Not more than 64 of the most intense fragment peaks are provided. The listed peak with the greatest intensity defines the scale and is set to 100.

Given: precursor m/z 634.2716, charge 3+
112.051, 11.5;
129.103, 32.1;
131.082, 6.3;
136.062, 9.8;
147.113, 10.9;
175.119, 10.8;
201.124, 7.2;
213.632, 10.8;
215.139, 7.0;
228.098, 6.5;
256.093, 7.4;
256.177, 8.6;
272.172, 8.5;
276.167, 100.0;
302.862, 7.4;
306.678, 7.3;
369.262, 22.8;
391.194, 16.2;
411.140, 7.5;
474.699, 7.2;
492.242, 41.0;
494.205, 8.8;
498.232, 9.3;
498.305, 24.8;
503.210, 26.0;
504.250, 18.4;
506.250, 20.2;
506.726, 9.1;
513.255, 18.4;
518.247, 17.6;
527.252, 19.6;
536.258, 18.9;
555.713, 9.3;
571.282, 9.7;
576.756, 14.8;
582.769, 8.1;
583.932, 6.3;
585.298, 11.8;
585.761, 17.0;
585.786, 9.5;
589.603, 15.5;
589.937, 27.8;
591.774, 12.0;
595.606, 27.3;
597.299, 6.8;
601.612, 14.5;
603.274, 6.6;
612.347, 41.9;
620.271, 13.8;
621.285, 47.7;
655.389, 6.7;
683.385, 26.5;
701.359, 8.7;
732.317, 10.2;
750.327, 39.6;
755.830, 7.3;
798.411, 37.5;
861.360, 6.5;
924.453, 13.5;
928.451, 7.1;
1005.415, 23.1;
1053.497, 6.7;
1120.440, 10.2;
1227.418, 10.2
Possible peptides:
  RVIENADGS[+79.9663]EEETDTR [99%]
Mods: phosphorylation on S9; Error: +4.3 ppm; Intensity explained: 56%; Species: Homo sapiens; Neutral mass: 1899.793 Da; Stretches of unproven order: R1-V2, G8-E10
Peak annotations:
276.167,y_2
621.285,y_5
612.347,b_5
492.242,y_4
750.327,y_6
798.411,b_7
683.385,b_6
503.210,b_9-NH3++
498.305,b_4
1005.415,b_9-NH3
369.262,b_3
527.252,b_10-H3PO4++
391.194,y_3
601.612,precursor-H3PO4+++
924.453,b_9-H3PO4
591.774,b_11-H3PO4++
175.119,y_1
1120.440,y_10-H3PO4
732.317,y_6-H2O
256.177,b_2
306.678,b_5++
474.699,y_8-H3PO4++
1053.497,b_10-H3PO4
655.389,a_6
603.274,y_5-H2O
861.360,y_7-H2O

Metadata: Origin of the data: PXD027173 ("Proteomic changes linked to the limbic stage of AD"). Sample source (organism): Homo sapiens. Sample details: material: brain tissue, entorhinal cortex; clinical group: Alzheimer's disease (Braak stage III-IV); extract: Fe(III)-IMAC phosphopeptide enrichment. Digestion: trypsin. Fragmentation by HCD; spectra measured on Q Exactive HF.